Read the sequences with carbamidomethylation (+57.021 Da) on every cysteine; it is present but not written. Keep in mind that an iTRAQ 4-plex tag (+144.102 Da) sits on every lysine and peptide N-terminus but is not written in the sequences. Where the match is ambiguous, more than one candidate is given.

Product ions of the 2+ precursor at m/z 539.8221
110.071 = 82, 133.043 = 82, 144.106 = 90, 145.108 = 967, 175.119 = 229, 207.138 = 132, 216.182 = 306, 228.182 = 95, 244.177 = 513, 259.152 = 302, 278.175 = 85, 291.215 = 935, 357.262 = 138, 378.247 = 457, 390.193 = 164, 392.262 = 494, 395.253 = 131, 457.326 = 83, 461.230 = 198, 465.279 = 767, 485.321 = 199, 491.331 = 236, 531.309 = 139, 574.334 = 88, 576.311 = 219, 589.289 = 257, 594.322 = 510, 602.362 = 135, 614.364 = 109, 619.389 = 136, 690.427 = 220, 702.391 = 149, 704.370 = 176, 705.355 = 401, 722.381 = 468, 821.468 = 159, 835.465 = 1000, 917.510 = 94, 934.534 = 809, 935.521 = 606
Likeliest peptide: VLQESSK
Confidence in the match: secure, 99%
Runners-up: none found
Formula: C41[13C]6H83N11[15N]2O15; Precursor mass error: +2.1 ppm; Intensity explained: 60%; Observed mass: 1077.630 Da; Order not fixed by the main ion series: none
Peak labels:
mz,ion
291.22,y1
378.25,y2
465.28,y3
594.32,y4
722.38,y5
835.47,y6
244.18,b1
357.26,b2
485.32,b3
614.36,b4
576.31,y4-H2O
704.37,y5-H2O
705.36,y5-NH3
216.18,a1
457.33,a3
531.31,precursor-NH3++
145.11,tag ion

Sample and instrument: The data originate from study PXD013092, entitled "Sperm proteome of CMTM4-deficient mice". Taxon: Mus musculus. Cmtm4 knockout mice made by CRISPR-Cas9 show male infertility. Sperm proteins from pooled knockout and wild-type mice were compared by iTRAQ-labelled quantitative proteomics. The sample: material: sperm; itraq mix: Cmtm4 knockout and wild type. Digestion enzyme: trypsin. Data acquired on Q Exactive.